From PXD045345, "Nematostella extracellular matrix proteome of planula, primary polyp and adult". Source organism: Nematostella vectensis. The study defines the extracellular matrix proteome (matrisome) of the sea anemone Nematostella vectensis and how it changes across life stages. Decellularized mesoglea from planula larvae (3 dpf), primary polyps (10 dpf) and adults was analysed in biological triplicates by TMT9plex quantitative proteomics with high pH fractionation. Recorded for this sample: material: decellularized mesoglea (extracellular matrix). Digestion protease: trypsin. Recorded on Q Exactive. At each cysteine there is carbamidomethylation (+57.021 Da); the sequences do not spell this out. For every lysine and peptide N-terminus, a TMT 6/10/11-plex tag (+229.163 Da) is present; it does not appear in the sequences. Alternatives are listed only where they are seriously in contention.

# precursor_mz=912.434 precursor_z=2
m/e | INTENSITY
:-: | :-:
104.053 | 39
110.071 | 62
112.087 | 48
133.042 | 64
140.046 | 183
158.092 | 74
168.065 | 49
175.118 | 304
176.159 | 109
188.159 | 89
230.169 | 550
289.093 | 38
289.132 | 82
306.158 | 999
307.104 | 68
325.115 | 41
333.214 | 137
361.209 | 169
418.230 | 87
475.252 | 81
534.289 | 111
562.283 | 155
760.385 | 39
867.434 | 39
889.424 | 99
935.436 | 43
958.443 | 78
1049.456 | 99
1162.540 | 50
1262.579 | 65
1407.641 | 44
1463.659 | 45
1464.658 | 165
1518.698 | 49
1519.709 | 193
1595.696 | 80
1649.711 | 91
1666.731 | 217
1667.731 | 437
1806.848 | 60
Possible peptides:
- MGGSPTECLLQDMR, very high
Elemental formula: C71[13C]4H127N20[15N]O25S3 | Monoisotopic mass: 1822.8579 Da | Intensity explained: 62% | Bond coverage: 10 of 13 | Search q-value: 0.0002 | Precursor neutral mass: 1822.853 Da | Order not shown by the fragments: P5-T6, L10-D12
What each peak is: 175.118 (y1 +R); 306.158 (y2 +M); 935.436 (y7); 1262.579 (y10 +PTE); 1463.659 (y13 +GGS); 361.209 (b1 +M); 418.230 (b2 +G); 475.252 (b3 +G); 562.283 (b4 +S); 760.385 (b6 +PT); 889.424 (b7 +E); 1049.456 (b8 +C); 1162.540 (b9 +L); 1518.698 (b12 +LQD); 158.092 (y1-NH3); 289.132 (y2-NH3); 333.214 (a1); 534.289 (a4); 104.053 (Imm-M); 112.087 (Imm-R-NH3); 133.042 (Imm-C(cam)); 230.169 (whole tag)